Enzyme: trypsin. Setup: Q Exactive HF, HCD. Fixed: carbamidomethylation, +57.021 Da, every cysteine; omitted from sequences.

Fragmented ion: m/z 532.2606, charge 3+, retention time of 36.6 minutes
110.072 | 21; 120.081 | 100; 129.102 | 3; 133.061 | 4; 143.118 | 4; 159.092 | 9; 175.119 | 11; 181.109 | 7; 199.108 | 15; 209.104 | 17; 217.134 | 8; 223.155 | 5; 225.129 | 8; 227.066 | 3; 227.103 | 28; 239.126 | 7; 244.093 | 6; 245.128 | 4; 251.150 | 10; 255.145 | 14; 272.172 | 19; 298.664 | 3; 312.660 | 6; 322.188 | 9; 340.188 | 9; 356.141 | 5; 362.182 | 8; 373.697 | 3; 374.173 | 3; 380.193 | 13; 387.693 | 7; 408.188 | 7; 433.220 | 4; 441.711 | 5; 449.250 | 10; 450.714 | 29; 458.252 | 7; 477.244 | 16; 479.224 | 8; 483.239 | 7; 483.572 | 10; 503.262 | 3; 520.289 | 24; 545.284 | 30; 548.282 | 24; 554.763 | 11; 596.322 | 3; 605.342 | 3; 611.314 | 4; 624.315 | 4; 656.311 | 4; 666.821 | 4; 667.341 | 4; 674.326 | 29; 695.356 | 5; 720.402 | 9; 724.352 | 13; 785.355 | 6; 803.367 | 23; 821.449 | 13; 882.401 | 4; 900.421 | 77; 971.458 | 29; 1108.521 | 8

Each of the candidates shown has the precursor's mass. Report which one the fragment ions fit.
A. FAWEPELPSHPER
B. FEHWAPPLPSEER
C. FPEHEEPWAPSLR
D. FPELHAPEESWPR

Best fit: D

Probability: 0.99
Peak labels: 175.12 [y1] | 272.17 [y2] | 458.25 [y3] | 545.28 [y4] | 674.33 [y5] | 803.37 [y6] | 900.42 [y7] | 450.71 [y7++] | 971.46 [y8] | 1108.52 [y9] | 554.76 [y9++] | 724.35 [y12++] | 483.24 [y12+++] | 245.13 [b2] | 374.17 [b3] | 624.32 [b5] | 312.66 [b5++] | 695.36 [b6] | 255.15 [y2-NH3] | 656.31 [y5-H2O] | 785.36 [y6-H2O] | 441.71 [y7-H2O++] | 666.82 [y11-H2O++] | 217.13 [a2] | 596.32 [a5] | 181.11 [internal HA-CO] | 199.11 [internal PE-CO] | 209.10 [internal HA] | 223.16 [internal LH-CO] | 227.10 [internal PE] | 251.15 [internal LH] | 322.19 [internal LHA] | 340.19 [internal PEL] | 362.18 [internal ELH-H2O] | 380.19 [internal ELH] | 477.24 [internal PELH] | 548.28 [internal PELHA] | 110.07 [imm H] | 120.08 [imm F] | 159.09 [imm W] | 483.57 [y12+++ isotope]